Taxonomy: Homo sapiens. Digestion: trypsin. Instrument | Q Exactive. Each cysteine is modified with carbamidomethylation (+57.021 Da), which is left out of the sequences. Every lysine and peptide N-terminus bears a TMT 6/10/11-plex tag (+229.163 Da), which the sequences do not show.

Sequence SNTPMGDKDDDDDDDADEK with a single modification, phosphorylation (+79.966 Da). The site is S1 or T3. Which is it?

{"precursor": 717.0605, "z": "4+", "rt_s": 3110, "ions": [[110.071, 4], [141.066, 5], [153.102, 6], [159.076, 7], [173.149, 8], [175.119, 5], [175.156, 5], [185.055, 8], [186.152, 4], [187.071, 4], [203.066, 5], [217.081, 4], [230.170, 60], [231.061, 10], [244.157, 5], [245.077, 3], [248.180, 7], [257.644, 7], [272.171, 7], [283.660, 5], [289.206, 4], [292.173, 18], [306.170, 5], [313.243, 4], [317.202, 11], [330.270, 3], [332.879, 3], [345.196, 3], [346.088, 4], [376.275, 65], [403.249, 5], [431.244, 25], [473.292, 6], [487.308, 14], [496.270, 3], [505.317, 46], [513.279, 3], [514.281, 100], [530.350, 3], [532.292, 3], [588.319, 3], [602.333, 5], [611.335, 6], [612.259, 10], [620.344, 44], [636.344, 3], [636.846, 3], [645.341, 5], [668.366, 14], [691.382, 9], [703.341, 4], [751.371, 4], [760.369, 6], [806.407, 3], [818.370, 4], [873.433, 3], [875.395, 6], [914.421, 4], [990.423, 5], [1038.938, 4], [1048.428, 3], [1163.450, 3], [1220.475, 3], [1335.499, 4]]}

The site of modification is T3; the peptide is SNT[Phospho]PMGDKDDDDDDDADEK. b1 at 317.202 and b2 at 431.244 can be explained by T3 but not by S1.

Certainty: 0.99
Peak labels: 159.08 internal-DA-CO, 187.07 internal-DA, 203.07 internal-DD-CO, 217.08 internal-DE-CO, 230.17 intact tag, 231.06 internal-DD, 244.16 y2-H2O++, 245.08 internal-DE, 289.21 a1, 317.20 b1, 346.09 internal-DDD, 376.28 y1, 403.25 a2, 431.24 b2, 473.29 internal-DK, 487.31 y2-H2O, 505.32 y2, 514.28 b3-H3PO4, 588.32 internal-DKD, 602.33 y3-H2O, 611.34 b4-H3PO4, 612.26 b3, 620.34 y3, 636.34 b8-H3PO4++, 636.85 b8-H3PO4++ isotope, 645.34 internal-GDKD, 691.38 y4, 703.34 internal-DKDD, 751.37 b10-H3PO4++, 806.41 y5, 873.43 internal-PMGDKD, 914.42 b7-H3PO4, 1038.94 b15-H3PO4++